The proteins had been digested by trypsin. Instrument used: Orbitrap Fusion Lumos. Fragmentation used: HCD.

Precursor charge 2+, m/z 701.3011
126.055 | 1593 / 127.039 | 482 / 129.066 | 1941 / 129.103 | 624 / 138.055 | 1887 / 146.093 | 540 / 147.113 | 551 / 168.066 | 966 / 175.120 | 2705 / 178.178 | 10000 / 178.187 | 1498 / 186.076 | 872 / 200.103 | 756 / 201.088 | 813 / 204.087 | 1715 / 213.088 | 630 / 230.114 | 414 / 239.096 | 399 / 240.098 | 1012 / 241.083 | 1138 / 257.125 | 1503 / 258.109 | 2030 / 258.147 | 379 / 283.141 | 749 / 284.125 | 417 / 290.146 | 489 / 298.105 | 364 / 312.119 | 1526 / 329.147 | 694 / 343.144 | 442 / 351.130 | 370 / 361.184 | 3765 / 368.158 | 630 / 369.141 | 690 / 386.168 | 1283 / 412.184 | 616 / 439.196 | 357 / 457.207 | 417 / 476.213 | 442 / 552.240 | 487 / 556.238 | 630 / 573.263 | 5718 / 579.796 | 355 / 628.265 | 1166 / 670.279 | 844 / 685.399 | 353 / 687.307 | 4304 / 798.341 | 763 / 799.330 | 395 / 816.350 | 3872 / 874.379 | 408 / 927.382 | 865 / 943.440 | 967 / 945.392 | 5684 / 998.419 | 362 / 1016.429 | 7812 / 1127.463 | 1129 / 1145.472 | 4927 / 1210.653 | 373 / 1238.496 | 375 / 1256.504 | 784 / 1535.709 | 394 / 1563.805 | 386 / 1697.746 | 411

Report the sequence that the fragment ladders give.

Precursor: m/z 701.3011; charge: 2+; neutral mass: 1400.588 Da.

y ions in order from the C-terminus, measured from water plus a proton (19.018):
y1 175.120: +156.102 = R
y2 290.146: +115.026 = D
y3 361.184: +71.038 = A
y4 476.213: +115.029 = D
y5 573.263: +97.050 = P
y6 687.307: +114.044 = N
y7 816.350: +129.043 = E
y8 945.392: +129.042 = E
y9 1016.429: +71.037 = A
y10 1145.472: +129.043 = E
Subtracting the last y ion from MH+: 256.12 = perhaps Q + Q

b series, read from the N-terminus, beginning at a proton (1.007):
b? 129.066: +128.059 = a mass that would fit Q, or A + G
b? 257.125: +128.059 = Q
b? 386.168: +129.043 = E
b? 457.207: +71.039 = A

Together the steps give <gap 128.059>QEAEENPDADR, with each open stretch written as its mass.

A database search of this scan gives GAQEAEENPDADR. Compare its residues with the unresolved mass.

128.059: GA, 128.059 by calculation
The peptide's calculated mass is 1400.580 Da.

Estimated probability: 0.99
Peak assignments:
129.066 b2
175.120 y1
200.103 internal AQ
201.088 internal EA
213.088 internal PD
230.114 internal QE-CO
240.098 b3-NH3
257.125 b3
258.109 internal QE
284.125 internal PDA
290.146 y2
329.147 internal AQE
361.184 y3
368.158 b4-H2O
369.141 b4-NH3
386.168 b4
439.196 b5-H2O
457.207 b5
476.213 y4
556.238 y5-NH3
573.263 y5
628.265 y11-H2O++
670.279 y6-NH3
687.307 y6
798.341 y7-H2O
799.330 y7-NH3
816.350 y7
927.382 y8-H2O
945.392 y8
998.419 y9-H2O
1016.429 y9
1127.463 y10-H2O
1145.472 y10
1256.504 y11-NH3